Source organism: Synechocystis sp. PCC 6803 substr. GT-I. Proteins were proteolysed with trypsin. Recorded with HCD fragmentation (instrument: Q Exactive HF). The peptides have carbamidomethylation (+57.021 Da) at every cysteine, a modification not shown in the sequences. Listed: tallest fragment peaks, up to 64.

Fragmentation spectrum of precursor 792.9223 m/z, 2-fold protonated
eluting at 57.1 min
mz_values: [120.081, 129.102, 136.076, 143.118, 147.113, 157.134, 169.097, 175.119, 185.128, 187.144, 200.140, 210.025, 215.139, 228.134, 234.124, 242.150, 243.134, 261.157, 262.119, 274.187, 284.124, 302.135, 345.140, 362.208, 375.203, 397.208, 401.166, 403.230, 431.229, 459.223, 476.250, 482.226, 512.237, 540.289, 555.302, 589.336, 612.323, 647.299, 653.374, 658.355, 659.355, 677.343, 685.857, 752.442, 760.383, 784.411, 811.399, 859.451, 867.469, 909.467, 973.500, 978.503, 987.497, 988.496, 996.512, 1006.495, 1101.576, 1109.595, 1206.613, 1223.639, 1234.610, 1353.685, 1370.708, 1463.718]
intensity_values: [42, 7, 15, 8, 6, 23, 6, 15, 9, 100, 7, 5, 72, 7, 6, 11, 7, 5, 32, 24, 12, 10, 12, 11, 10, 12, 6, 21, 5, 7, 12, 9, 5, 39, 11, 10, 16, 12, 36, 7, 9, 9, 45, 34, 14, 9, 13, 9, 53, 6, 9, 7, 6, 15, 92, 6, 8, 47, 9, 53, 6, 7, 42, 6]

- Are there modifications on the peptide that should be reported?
  The answer is no.

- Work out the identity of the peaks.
  immonium F 120.08, y1 175.12, a2 187.14, NL-CO internal 200.14, b2 215.14, NL internal 228.13, FN-CO internal 234.12, LE internal 243.13, FN internal 262.12, y2 274.19, b3 362.21, LFN internal 375.20, y3 403.23, b4-NH3 459.22, b4 476.25, y4 540.29, y9++ 555.30, b5 589.34, y10++ 612.32, y5 653.37, y11-NH3++ 677.34, y11++ 685.86, y6 752.44, precursor-NH3++ 784.41, y7 867.47, y8-H2O 978.50, y8 996.51, y9 1109.60, y10-NH3 1206.61, y10 1223.64, y11-NH3 1353.69, y11 1370.71

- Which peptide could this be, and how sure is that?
  TLFNLEDVLHEVR
Est. probability: 0.99
Apparently also in the isolation window: EATLPAIDDSYTLEVIEQENK (3+, m/z 793.39): y1 147.11, y2 261.16, b3 302.14, y5 647.30, y6 760.38, y7 859.45, y8 988.50, y9 1101.58